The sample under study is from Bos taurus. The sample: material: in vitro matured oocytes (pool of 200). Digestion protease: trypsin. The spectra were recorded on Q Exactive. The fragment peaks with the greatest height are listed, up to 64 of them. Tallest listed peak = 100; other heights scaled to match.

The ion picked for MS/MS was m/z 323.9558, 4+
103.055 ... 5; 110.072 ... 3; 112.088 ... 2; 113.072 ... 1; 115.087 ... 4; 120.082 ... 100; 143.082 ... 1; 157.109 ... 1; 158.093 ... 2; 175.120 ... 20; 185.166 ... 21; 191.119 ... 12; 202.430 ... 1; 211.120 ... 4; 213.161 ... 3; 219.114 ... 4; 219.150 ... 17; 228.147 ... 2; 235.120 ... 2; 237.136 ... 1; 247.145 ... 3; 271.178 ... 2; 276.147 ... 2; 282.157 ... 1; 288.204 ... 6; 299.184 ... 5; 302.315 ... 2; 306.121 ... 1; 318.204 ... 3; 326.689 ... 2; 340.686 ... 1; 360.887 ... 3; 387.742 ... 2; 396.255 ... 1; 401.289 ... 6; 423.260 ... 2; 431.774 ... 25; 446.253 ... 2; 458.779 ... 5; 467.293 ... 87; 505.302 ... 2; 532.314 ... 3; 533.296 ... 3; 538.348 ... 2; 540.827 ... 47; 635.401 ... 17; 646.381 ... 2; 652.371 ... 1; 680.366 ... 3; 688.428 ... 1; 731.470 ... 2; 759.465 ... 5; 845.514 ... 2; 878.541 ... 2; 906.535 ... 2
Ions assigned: 120.08 F immonium | 467.29 y8++ | 540.83 y9++ | 431.77 y7++ | 185.17 a2 | 175.12 y1 | 635.40 y5 | 219.15 int. VF-CO | 191.12 int. FA-CO | 288.20 y2 | 401.29 y3 | 458.78 y8-NH3++ | 299.18 int. AAR | 219.11 int. FA | 115.09 int. AA-CO | 110.07 H immonium | 318.20 y5++ | 213.16 b2 | 247.15 int. VF | 360.89 y9+++ | 532.31 y9-NH3++ | 446.25 int. FAAR | 271.18 y2-NH3 | 235.12 int. PH | 387.74 y6-NH3++ | 112.09 R-NH3 immonium | 538.35 y4 | 845.51 y7-NH3 | 158.09 y1-NH3 | 228.15 int. AR | 423.26 y7-NH3++ | 396.26 y6++ | 143.08 int. AA | 157.11 y1-H2O
Proposed peptides:
1. LVFAARPHLLR 0.99
Modified residues: none | Theoretical neutral mass: 1291.7877 Da | Precursor error: +4.9 ppm | Bond coverage: 9 of 10 | Organism: Bos taurus | Order taken from the database: L1-V2